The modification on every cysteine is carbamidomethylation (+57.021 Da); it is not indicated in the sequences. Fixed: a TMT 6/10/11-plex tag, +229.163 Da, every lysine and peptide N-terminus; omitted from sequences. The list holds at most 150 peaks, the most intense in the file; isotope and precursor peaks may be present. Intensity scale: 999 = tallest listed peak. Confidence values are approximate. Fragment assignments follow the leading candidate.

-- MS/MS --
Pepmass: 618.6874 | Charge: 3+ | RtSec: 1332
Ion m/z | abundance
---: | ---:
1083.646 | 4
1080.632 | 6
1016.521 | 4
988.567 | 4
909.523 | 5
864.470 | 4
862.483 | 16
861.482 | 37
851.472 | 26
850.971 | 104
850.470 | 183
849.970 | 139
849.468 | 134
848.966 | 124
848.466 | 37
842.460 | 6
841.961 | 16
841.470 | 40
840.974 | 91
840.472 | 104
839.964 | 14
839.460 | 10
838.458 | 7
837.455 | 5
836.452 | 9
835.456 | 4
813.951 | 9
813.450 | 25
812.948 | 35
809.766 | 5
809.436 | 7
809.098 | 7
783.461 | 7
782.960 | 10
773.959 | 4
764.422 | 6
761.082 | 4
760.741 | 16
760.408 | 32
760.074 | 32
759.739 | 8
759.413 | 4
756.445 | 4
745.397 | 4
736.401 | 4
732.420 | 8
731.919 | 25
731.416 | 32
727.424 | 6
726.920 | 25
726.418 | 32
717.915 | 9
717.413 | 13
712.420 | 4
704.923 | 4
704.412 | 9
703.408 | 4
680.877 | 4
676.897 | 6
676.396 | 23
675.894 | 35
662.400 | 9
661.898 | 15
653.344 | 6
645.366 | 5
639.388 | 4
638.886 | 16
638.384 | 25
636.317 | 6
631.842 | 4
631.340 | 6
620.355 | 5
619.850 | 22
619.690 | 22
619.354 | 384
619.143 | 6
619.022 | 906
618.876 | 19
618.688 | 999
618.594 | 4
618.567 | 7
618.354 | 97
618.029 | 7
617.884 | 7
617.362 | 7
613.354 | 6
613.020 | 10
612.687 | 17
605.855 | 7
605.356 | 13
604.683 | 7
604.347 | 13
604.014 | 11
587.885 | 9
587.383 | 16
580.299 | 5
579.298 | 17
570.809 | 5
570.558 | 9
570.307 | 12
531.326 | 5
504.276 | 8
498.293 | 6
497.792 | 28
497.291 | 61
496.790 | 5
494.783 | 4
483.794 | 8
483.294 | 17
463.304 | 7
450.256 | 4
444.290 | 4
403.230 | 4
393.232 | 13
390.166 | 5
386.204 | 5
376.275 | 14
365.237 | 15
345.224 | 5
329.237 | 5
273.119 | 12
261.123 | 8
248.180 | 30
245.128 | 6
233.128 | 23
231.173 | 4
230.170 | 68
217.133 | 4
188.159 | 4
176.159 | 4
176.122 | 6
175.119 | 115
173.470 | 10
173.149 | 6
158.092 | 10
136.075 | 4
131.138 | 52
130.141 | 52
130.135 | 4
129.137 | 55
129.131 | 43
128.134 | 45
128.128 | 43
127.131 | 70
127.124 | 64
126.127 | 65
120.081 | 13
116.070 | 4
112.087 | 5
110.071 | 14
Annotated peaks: [(112.09, "Imm-R-NH3"), (120.08, "Imm-F"), (126.13, "tag reporter"), (127.12, "tag reporter"), (127.13, "tag reporter"), (128.13, "tag reporter"), (128.13, "tag reporter"), (129.13, "tag reporter"), (129.14, "tag reporter"), (130.14, "tag reporter"), (130.14, "tag reporter"), (131.14, "tag reporter"), (136.08, "Imm-Y"), (158.09, "y_1-NH3"), (175.12, "y_1"), (176.12, "y_1 M+1"), (230.17, "cleaved tag"), (231.17, "cleaved tag M+1"), (273.12, "y_2-NH3"), (365.24, "a_1"), (386.20, "y_3-NH3"), (393.23, "b_1"), (403.23, "y_3"), (450.26, "b_2"), (497.29, "b_5²⁺"), (497.79, "b_5²⁺ M+1"), (498.29, "b_5²⁺ M+2"), (504.28, "y_4"), (579.30, "b_3"), (580.30, "b_3 M+1"), (612.69, "precursor-H2O³⁺"), (613.02, "precursor-H2O³⁺ M+1"), (613.35, "precursor-H2O³⁺ M+2"), (618.69, "precursor³⁺"), (619.02, "precursor³⁺ M+1"), (619.35, "precursor³⁺ M+2"), (619.69, "precursor³⁺ M+3"), (636.32, "b_4"), (638.38, "y_9²⁺"), (638.89, "y_9²⁺ M+1"), (639.39, "y_9²⁺ M+2"), (675.89, "b_8²⁺"), (676.40, "b_8²⁺ M+1"), (676.90, "b_8²⁺ M+2"), (717.41, "b_9-H2O²⁺"), (717.92, "b_9-H2O²⁺ M+1"), (726.42, "b_9²⁺"), (726.92, "b_9²⁺ M+1"), (727.42, "b_9²⁺ M+2"), (731.42, "y_11²⁺"), (731.92, "y_11²⁺ M+1"), (732.42, "y_11²⁺ M+2"), (764.42, "y_6"), (773.96, "b_10-H2O²⁺"), (782.96, "b_10²⁺"), (783.46, "b_10²⁺ M+1"), (840.47, "b_11²⁺"), (840.97, "b_11²⁺ M+1"), (841.47, "b_11²⁺ M+2"), (861.48, "y_7"), (862.48, "y_7 M+1")]
Assignment: YGEGKPFITLDR (secure)
Modifications: only the fixed ones; Elemental formula: C80[13C]8H138N18[15N]2O23; Precursor error: -2.6 ppm; Cleavages seen: 10 of 11; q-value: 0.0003; Protein match: Phosphoribosylformylglycinamidine synthase (CTHT_0031290, G0S4K1); Location: 1017-1028; Taxon: Chaetomium thermophilum

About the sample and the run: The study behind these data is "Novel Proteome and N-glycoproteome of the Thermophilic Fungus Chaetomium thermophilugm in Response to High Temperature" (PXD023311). The origin of the sample is Thermochaetoides thermophila. Sample details: strain: CGMCC 3.17990; material: mycelium; medium: CCM medium; time: 3 days growth; temperature: 30, 50 and 55 °C mixed in one TMT set; fraction: 12. Proteins were cut into peptides with trypsin. These are HCD spectra acquired on Q Exactive Plus.